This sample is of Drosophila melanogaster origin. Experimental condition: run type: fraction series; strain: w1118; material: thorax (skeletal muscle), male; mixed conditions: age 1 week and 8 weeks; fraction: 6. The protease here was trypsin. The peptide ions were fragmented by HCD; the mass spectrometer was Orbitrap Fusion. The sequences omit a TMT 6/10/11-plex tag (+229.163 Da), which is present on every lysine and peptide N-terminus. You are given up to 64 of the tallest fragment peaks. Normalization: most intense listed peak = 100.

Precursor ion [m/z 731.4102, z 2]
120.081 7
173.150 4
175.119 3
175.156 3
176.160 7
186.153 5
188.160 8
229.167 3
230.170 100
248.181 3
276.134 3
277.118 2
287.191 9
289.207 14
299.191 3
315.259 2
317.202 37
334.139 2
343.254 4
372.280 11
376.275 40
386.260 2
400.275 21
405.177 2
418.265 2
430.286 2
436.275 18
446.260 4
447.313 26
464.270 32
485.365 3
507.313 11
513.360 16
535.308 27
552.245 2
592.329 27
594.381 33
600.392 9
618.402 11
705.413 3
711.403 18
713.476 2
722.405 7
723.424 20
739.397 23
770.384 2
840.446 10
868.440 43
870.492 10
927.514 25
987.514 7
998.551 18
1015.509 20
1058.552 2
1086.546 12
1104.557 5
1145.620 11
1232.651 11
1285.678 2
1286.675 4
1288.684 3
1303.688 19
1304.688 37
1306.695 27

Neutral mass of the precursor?
The neutral mass is 1460.806 Da, from (m/z − 1.00728) × 2.

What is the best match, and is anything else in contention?
- SFAGFEFAK - 99%

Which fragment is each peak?
230.17,whole tag
868.44,b6
376.28,y1
317.20,b1
594.38,y3
464.27,b2
535.31,b3
592.33,b4
447.31,y2
927.51,y6
739.40,b5
723.42,y4
1015.51,b7
998.55,y7
436.28,a2
711.40,a5
289.21,a1
1086.55,b8
507.31,a3
1145.62,y8
840.45,a6
870.49,y5
987.51,a7
722.41,parent-H2O^2+
120.08,imm(F)
446.26,b2-H2O
705.41,y4-H2O
276.13,int FAG
405.18,int AGFE
277.12,int FE
334.14,int GFE
1058.55,a8
430.29,y2-NH3

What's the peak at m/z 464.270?
m/z 464.270 = b2; the first 2 residues (SF), charge 1+.

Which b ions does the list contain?
b1, b2, b3, b4, b5, b6, b7 and b8.